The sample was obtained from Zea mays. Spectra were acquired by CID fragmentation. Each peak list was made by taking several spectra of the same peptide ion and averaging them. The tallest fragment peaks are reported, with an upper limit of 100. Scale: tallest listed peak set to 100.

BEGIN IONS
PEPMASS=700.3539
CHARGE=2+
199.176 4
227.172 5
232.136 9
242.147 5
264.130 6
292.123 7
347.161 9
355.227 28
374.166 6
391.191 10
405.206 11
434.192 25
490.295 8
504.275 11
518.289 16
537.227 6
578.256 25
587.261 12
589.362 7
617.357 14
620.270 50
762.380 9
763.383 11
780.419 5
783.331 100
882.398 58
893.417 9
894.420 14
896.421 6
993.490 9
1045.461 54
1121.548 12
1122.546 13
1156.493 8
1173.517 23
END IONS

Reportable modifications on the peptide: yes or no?
The answer is yes: deamidation on N9.

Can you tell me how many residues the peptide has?
11 residues.

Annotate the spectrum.
y2 +GR: 232.136
y3 +N[+0.9840]: 347.161
y4 +S: 434.192
y5 +W: 620.270
y6 +Y: 783.331
y7 +V: 882.398
y8 +Y: 1045.461
y9 +Q: 1173.517
y9^2+: 587.261
b2 +LL: 227.172
b3 +Q: 355.227
b4 +Y: 518.289
b5 +V: 617.357
b6 +Y: 780.419
y9-NH3: 1156.493
y9-H2O^2+: 578.256
b6-NH3: 763.383
a2: 199.176
a4: 490.295
a5: 589.362
internal LQ: 242.147
internal QY-CO: 264.130
internal QY: 292.123
internal QYV: 391.191
internal LQY: 405.206
internal LQYV: 504.275

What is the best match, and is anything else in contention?
LLQYVYWSN[+0.9840]GR [0.99]

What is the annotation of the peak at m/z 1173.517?
At m/z 1173.517 the ion is y9, which denotes the last 9 residues (QYVYWSNGR), charge 1+.

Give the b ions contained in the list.
b2, b3, b4, b5 and b6.

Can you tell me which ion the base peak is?
The ion y6 accounts for m/z 783.331: the last 6 residues (YWSNGR), charge 1+.